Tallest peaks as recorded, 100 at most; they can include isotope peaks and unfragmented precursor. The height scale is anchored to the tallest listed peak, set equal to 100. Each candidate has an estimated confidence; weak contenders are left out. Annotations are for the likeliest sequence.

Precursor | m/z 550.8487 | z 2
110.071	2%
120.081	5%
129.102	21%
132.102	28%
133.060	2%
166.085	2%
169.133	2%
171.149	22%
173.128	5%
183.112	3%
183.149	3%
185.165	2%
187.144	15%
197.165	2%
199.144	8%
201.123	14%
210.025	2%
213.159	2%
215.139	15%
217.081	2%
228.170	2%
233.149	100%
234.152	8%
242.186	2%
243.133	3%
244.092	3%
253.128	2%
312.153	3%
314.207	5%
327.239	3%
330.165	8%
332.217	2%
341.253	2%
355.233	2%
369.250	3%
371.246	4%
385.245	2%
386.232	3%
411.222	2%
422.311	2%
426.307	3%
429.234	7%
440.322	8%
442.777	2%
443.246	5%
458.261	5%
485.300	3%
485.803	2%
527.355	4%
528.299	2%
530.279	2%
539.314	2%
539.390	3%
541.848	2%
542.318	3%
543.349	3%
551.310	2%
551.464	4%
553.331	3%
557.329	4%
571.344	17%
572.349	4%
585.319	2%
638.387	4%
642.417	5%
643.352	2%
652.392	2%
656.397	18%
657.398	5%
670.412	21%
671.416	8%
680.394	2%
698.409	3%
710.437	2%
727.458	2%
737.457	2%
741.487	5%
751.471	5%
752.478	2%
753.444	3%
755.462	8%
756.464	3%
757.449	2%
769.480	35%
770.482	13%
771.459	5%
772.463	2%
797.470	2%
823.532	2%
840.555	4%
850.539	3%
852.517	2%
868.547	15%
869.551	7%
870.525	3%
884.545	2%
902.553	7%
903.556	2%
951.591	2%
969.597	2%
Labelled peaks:
132.102 → y1
171.149 → a2
173.128 → internal LS-CO
183.112 → internal LS-H2O
185.165 → internal IV-CO
199.144 → b2
201.123 → internal LS
213.159 → internal IV
215.139 → y2-H2O
217.081 → internal SE
228.170 → internal VK
233.149 → y2
234.152 → y2 isotope
242.186 → internal KL
243.133 → internal EI
312.153 → internal LSE-H2O
314.207 → y3-H2O
327.239 → b3
330.165 → internal LSE
332.217 → y3
341.253 → internal VKL
385.245 → b7++
422.311 → b4-H2O
429.234 → internal SEIV
440.322 → b4
442.777 → y8-H2O++
443.246 → internal LSEI
458.261 → internal KLSE
485.300 → b9++
485.803 → b9++ isotope
527.355 → b5
541.848 → prec-H2O++
638.387 → b6-H2O
656.397 → b6
657.398 → b6 isotope
741.487 → a7
751.471 → b7-H2O
752.478 → b7-H2O isotope
769.480 → b7
770.482 → b7 isotope
840.555 → a8
850.539 → b8-H2O
868.547 → b8
869.551 → b8 isotope
884.545 → y8-H2O
902.553 → y8
903.556 → y8 isotope
951.591 → b9-H2O
969.597 → b9
Putative peptide: VVKLSEIVTL, very strong, 99%
Modifications: none
Elemental formula: C51H93N11O15
Calculated monoisotopic mass: 1099.6853 Da
Bonds covered: 8 of 9
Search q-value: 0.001
Protein's organism: Homo sapiens
Measured neutral mass: 1099.683 Da
Order taken from the database: none

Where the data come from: Source species: Homo sapiens. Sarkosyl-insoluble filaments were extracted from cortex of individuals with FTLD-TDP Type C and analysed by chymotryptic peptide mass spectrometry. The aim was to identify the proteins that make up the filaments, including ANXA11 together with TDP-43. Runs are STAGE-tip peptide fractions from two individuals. Sample conditions: material: prefrontal cortex, sarkosyl-insoluble filament extract; clinical group: FTLD-TDP type C; extract: sarkosyl-insoluble, chymotrypsin digest; fraction: 1. Cleaved with chymotrypsin. Setup: Q Exactive Plus, HCD.